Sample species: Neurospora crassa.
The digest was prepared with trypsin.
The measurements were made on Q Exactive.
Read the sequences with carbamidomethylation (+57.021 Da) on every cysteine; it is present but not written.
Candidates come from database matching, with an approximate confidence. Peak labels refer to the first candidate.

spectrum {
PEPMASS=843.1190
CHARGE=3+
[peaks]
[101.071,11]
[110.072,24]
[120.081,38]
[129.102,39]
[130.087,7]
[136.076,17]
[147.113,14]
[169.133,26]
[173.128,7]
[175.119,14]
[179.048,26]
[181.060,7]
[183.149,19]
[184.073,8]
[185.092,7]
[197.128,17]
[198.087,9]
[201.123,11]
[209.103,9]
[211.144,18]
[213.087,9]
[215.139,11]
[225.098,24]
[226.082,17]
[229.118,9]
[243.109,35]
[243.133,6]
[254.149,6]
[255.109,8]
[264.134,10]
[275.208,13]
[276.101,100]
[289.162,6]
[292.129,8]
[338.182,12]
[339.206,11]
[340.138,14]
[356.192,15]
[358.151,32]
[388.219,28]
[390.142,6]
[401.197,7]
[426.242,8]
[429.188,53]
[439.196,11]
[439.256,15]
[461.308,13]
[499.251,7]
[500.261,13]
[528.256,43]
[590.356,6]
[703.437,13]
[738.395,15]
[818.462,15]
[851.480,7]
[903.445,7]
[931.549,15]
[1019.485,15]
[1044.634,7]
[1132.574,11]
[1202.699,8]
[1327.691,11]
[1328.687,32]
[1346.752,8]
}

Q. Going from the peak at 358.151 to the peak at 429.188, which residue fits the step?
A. Spacing 71.037 -> alanine (A), residue mass 71.037.

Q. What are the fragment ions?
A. y1 (147.113), y2 (275.208), y4 (461.308), y5 (590.356), y6 (703.437), y7 (818.462), y8 (931.549), y9 (1044.634), y11 (1202.699), y13 (1346.752), b3 (358.151), b4 (429.188), b5 (528.256), b7 (738.395), b8 (851.480), b8++ (426.242), y1-H2O (129.102), y1-NH3 (130.087), b3-H2O (340.138), a5 (500.261), internal-PLLD (439.256), immonium H (110.072), immonium Y (136.076)

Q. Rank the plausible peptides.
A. GYHAVPLLDSGAGSGTLLDLESVKK [99%]

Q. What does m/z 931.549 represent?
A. Peak at m/z 931.549, assigned y8: the last 8 residues (LDLESVKK), charge 1+.